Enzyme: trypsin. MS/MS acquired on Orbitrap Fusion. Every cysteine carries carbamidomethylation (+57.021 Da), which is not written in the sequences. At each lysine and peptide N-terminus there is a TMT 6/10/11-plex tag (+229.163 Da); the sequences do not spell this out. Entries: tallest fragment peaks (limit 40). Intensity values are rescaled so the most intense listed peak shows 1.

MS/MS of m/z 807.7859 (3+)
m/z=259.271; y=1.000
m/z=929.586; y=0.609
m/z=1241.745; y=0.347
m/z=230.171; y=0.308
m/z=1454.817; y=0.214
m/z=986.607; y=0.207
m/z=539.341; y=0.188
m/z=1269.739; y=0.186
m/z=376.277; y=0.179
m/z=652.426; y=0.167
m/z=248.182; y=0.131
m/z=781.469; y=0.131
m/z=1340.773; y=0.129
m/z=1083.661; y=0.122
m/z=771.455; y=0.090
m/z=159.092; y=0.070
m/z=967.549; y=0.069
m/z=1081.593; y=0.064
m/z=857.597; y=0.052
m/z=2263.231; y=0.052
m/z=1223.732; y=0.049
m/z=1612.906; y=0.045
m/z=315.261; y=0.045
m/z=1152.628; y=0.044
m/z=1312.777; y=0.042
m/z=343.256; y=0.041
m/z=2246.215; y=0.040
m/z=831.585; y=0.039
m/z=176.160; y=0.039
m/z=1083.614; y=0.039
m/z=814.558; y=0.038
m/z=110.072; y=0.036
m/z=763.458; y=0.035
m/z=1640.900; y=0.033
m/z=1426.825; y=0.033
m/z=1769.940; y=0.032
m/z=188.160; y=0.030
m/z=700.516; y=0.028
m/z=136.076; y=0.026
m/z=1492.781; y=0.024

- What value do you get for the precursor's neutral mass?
  First m/z − 1.00728, then × 3: 2420.336 Da.

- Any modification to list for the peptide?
  Negative.

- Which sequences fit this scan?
  LKNDGPWANWELYK
Conf.: 99%
Close rivals: none close

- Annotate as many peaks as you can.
  376.277	y1
539.341	y2
652.426	y3
781.469	y4
967.549	y5
1081.593	y6
1152.628	y7
1492.781	y10
343.256	b1
700.516	b2
814.558	b3
929.586	b4
986.607	b5
1083.661	b6
1269.739	b7
1340.773	b8
1454.817	b9
1640.900	b10
1769.940	b11
763.458	y4-H2O
315.261	a1
1241.745	a7
1312.777	a8
1426.825	a9
1612.906	a10
136.076	Y immonium
159.092	W immonium
230.171	cleaved tag

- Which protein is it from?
  Uncharacterized ATP-dependent helicase YqhH (yqhH, P54509), residues 19 to 32.

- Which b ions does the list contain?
  b1, b2, b3, b4, b5, b6, b7, b8, b9, b10 and b11.